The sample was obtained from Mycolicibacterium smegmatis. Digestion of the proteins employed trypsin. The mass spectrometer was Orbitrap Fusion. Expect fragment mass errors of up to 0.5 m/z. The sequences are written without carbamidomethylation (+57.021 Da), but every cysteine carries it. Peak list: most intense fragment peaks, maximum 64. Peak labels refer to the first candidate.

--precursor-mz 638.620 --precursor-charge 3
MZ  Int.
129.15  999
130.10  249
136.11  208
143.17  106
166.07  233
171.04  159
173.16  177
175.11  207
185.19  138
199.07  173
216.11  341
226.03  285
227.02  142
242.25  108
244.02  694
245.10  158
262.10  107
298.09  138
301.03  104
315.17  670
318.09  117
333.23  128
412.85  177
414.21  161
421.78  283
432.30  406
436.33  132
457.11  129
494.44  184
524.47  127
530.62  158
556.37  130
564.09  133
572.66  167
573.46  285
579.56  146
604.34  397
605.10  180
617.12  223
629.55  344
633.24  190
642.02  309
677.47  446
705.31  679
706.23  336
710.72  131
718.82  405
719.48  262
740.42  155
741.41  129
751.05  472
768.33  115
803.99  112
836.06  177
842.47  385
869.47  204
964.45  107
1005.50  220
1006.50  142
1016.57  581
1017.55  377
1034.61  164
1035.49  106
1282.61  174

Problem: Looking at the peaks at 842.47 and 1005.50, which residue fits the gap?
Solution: Here the gap is 163.03, a match for tyrosine (Y) with its residue mass of 163.06.

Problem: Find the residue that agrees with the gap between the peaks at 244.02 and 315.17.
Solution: The difference is 71.15, which corresponds to alanine (A), residue mass 71.04.

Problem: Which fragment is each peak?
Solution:
175.11,y1 +R
262.10,y2 +S
333.23,y3 +A
432.30,y4 +V
604.34,y6 +GD
705.31,y7 +T
842.47,y8 +H
421.78,y8²⁺
1005.50,y9 +Y
1282.61,y12 +GGY
642.02,y12²⁺
677.47,y13²⁺ +A
751.05,y14²⁺ +M[+15.9949]
836.06,y16²⁺ +AV
244.02,b2 +NE
315.17,b3 +A
414.21,b4 +V
494.44,y9-H2O²⁺
226.03,b2-H2O
298.09,b3-NH3
216.11,a2
136.11,Imm-Y
706.23,y7 M+1
1006.50,y9 M+1

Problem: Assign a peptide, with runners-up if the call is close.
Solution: {"NEAVM[+15.9949]AGGYYHTGDVASR": "99%"}

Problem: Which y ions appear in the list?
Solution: y1, y2, y3, y4, y6, y7, y8, y9, y12, y13, y14 and y16.

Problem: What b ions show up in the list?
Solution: b2, b3 and b4.

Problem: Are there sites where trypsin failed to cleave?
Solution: No missed sites.

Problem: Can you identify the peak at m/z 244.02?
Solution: Peak m/z 244.02 -> b2: the first 2 residues (NE), charge 1+.